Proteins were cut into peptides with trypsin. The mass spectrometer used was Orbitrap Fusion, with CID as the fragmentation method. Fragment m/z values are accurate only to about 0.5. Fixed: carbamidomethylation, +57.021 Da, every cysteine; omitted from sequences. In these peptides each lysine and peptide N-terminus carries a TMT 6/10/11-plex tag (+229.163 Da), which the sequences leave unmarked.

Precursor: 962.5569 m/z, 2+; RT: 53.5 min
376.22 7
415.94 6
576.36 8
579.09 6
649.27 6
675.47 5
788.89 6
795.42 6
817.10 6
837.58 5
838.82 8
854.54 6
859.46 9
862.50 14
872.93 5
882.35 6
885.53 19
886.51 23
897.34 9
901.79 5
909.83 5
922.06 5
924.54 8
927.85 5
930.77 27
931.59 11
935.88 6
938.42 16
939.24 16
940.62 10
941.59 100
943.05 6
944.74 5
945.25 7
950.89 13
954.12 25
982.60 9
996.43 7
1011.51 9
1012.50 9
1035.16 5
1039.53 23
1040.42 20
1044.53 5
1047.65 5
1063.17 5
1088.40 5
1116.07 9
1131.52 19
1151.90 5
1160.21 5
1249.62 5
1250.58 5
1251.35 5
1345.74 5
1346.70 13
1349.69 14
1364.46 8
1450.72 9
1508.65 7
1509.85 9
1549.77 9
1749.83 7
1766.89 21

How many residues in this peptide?
It contains 13 residues.

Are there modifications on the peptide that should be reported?
Negative.

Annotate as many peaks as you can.
y1 at 376.22, y3 at 576.36, y4 at 675.47, y6 at 885.53, y11 at 1345.74, y12 at 1508.65, b2 at 579.09, b6 at 938.42, b7 at 1039.53, b9 at 1249.62, a7 at 1011.51, b7 M+1 at 1040.42, b9 M+1 at 1250.58

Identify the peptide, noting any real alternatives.
- WYSQSGTPIVTVK, 0.99

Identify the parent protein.
Aminopeptidase N (pepN, P04825), residues 439 to 451.

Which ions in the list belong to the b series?
b2, b6, b7 and b9.

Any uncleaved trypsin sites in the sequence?
It has none.